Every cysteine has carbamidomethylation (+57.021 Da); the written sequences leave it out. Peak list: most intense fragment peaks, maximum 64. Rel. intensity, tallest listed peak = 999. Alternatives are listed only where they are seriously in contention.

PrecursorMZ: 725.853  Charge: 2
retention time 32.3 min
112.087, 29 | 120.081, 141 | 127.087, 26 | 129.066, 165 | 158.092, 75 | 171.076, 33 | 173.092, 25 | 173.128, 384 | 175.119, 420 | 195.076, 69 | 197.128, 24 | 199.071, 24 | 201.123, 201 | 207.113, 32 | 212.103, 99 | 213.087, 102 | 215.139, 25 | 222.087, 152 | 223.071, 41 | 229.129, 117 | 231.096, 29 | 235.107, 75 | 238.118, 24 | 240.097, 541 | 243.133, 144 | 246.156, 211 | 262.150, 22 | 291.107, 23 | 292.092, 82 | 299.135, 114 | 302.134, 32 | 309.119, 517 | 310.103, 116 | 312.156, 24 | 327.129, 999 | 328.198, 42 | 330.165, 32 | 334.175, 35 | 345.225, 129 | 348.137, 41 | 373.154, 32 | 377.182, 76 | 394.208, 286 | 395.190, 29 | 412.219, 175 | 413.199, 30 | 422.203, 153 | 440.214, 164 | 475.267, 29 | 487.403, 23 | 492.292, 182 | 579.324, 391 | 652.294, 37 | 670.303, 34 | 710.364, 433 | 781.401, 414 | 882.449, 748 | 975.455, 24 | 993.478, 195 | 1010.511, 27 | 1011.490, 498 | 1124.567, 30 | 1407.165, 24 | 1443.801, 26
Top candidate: (-17.03)-QQSLETAMSFVAR (99%)
Modified residues: cyclisation to pyroglutamate on the N-terminus; Calculated monoisotopic mass: 1449.6922 Da; Share of listed intensity explained: 88%; Bond coverage: 11 of 12; Precursor neutral mass: 1449.691 Da; Stretches of unproven order: Q1-Q2
Peaks accounted for: 175.119 (y1), 246.156 (y2), 345.225 (y3), 492.292 (y4), 579.324 (y5), 710.364 (y6), 781.401 (y7), 882.449 (y8), 1011.490 (y9), 1124.567 (y10), 240.097 (b2), 327.129 (b3), 440.214 (b4), 670.303 (b6), 158.092 (y1-NH3), 229.129 (y2-NH3), 328.198 (y3-NH3), 475.267 (y4-NH3), 993.478 (y9-H2O), 222.087 (b2-H2O), 223.071 (b2-NH3), 309.119 (b3-H2O), 310.103 (b3-NH3), 422.203 (b4-H2O), 652.294 (b6-H2O), 212.103 (a2), 299.135 (a3), 412.219 (a4), 173.092 (int TA), 173.128 (int SL-CO), 201.123 (int SL), 207.113 (int SF-CO), 213.087 (int ET-H2O), 215.139 (int LE-CO), 231.096 (int ET), 235.107 (int SF), 243.133 (int LE), 302.134 (int ETA), 312.156 (int SLE-H2O), 330.165 (int SLE), 334.175 (int SFV), 112.087 (Imm-R-NH3), 120.081 (Imm-F)

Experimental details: The sample was taken from Homo sapiens. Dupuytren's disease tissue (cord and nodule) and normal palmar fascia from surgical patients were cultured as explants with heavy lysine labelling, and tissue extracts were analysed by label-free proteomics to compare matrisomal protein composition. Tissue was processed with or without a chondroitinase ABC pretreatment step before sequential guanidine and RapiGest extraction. Conditions of this sample: material: Dupuytren's nodule explant tissue; clinical group: Dupuytren's disease. Proteolysis was carried out with trypsin. Instrument of acquisition: Q Exactive.